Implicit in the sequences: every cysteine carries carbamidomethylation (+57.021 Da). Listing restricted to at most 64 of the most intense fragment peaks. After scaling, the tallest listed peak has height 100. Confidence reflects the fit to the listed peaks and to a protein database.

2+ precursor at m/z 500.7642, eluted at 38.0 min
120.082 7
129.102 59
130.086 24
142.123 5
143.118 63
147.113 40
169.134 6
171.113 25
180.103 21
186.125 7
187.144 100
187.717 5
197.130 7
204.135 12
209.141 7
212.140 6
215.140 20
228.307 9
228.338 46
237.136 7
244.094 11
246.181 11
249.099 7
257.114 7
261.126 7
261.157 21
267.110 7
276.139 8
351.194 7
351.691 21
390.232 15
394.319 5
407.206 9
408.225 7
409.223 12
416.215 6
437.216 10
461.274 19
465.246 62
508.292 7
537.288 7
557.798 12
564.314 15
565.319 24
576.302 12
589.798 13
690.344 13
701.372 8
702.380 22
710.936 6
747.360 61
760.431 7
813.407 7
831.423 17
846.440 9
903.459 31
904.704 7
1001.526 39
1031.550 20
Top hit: GLEHVGFGGK
Estimated probability: 99%
Mods: none; Calculated mass: 999.5138 Da; Precursor error: +0.1 ppm; Share of listed intensity explained: 36%; Bonds covered: 8 of 9; Protein's organism: Kingella kingae; Order taken from the database: G1-L2
Annotated peaks: 143.118 -> a2; 465.246 -> y5; 129.102 -> y1-H2O; 147.113 -> y1; 171.113 -> b2; 130.086 -> y1-NH3; 261.157 -> y3; 564.314 -> y6; 409.223 -> a4; 204.135 -> y2; 437.216 -> b4; 701.372 -> y7; 351.194 -> y7²⁺; 120.082 -> immonium F; 186.125 -> y2-H2O; 408.225 -> y4

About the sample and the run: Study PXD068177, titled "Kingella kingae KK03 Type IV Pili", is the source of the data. The biological material was derived from Kingella kingae PYKK081. The sample: strain: KK03; genotype: wild type; material: purified type IV pili; medium: chocolate agar. The enzyme used for digestion was trypsin. Which instrument? Orbitrap Exploris 480.